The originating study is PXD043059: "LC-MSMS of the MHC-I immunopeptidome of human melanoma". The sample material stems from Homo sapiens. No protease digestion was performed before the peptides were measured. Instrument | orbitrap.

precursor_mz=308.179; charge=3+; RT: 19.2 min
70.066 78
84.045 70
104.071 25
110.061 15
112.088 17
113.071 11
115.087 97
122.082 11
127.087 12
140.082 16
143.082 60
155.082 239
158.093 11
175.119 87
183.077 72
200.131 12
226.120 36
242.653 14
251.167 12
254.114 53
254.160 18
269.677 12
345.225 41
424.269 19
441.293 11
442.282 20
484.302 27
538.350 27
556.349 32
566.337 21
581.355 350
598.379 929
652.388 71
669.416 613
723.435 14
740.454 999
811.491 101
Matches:
- (pyro)-QAARQLPR (75%)
Fragment matches: [(70.066, "imm P"), (84.045, "a_1"), (112.088, "imm R-NH3"), (115.087, "int. AA-CO"), (143.082, "int. AA"), (155.082, "a_2"), (158.093, "y_1-NH3"), (175.119, "y_1"), (183.077, "b_2"), (226.120, "a_3"), (254.114, "b_3"), (254.160, "y_2-H2O"), (652.388, "y_5-NH3"), (669.416, "y_5"), (740.454, "y_6"), (811.491, "y_7")]